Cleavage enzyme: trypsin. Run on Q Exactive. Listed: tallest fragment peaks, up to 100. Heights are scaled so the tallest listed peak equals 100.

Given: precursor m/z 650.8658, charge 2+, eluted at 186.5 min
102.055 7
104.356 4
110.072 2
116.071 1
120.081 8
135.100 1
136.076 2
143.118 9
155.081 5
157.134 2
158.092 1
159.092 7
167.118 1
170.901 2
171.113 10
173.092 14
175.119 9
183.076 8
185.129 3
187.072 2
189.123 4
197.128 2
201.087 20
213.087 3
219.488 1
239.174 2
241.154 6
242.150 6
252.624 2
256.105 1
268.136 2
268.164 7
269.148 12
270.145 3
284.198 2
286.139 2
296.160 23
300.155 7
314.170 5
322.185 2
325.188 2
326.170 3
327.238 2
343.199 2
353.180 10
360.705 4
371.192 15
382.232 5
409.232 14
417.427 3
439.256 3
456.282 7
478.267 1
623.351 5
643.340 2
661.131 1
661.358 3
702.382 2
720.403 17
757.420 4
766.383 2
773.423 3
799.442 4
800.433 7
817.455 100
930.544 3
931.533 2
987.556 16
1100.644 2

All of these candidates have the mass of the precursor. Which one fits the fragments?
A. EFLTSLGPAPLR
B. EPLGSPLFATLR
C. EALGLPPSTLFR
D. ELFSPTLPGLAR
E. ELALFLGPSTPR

C
Count of matched b and y ions: 1 for A, 1 for B, 13 for C, 1 for D and 3 for E.

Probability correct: 99%
Annotation: a1 (102.055), immonium F (120.081), LG-CO internal (143.118), AL-CO internal (157.134), y1-NH3 (158.092), LG internal (171.113), a2 (173.092), y1 (175.119), b2-H2O (183.076), AL internal (185.129), b2 (201.087), ALG internal (242.150), GLP internal (268.164), LGL internal (284.198), PST internal (286.139), b3-H2O (296.160), b3 (314.170), y2 (322.185), a4 (343.199), b4-H2O (353.180), y6++ (360.705), b4 (371.192), y7++ (409.232), y5 (623.351), PPSTLF internal (643.340), y6 (720.403), y7-H2O (799.442), y7-NH3 (800.433), y7 (817.455), y8 (930.544), y9 (987.556), y10 (1100.644)